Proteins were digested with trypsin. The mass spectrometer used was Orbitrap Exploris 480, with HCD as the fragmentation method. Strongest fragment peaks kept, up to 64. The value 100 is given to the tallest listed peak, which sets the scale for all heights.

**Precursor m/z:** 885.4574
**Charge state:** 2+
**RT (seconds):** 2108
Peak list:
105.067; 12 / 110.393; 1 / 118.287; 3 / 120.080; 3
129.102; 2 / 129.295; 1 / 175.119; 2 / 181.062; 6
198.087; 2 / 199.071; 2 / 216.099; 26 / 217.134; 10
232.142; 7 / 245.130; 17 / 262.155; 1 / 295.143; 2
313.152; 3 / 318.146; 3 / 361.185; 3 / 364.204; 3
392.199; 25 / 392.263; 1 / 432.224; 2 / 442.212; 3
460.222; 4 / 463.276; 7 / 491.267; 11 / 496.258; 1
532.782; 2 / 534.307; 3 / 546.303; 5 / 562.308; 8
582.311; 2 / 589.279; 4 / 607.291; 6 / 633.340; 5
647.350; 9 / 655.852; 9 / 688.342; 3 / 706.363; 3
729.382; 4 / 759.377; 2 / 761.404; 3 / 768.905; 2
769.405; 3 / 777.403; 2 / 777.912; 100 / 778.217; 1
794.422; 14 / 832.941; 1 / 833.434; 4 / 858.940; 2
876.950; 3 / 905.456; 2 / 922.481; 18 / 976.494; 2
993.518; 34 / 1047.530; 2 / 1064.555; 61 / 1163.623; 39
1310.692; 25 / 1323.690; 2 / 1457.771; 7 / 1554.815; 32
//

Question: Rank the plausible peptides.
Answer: SQPFFVAAQFTGKEGR (firm, 99%)

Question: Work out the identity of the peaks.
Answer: Imm-F (120.080) | y1 (175.119) | b2-H2O (198.087) | b2-NH3 (199.071) | b2 (216.099) | int PF-CO (217.134) | y2 (232.142) | int PF (245.130) | b3-H2O (295.143) | b3 (313.152) | y3 (361.185) | int PFF (392.199) | a4 (432.224) | b4-H2O (442.212) | b4 (460.222) | int PFFV (491.267) | y10²⁺ (532.782) | y5 (546.303) | int PFFVA (562.308) | y11²⁺ (582.311) | b5-H2O (589.279) | b5 (607.291) | int PFFVAA (633.340) | y6 (647.350) | y12²⁺ (655.852) | b6 (706.363) | y13²⁺ (729.382) | y14-H2O²⁺ (768.905) | y14-NH3²⁺ (769.405) | b7 (777.403) | y14²⁺ (777.912) | y7 (794.422) | y15-H2O²⁺ (832.941) | y15-NH3²⁺ (833.434) | p-NH3²⁺ (876.950) | y8-NH3 (905.456) | y8 (922.481) | b9 (976.494) | y9 (993.518) | y10-NH3 (1047.530) | y10 (1064.555) | y11 (1163.623) | y12 (1310.692) | y13 (1457.771) | y14 (1554.815)

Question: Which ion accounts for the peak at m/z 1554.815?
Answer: The peak at m/z 1554.815 comes from y14, that is, the last 14 residues (PFFVAAQFTGKEGR), charge 1+.

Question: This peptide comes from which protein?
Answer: ATP synthase subunit beta (atpD, A0A4P6I4U9, Solidesulfovibrio carbinolicus), residues 412 to 427.

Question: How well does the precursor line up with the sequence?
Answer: The error is +6.0 ppm, given a calculated m/z of 885.4521.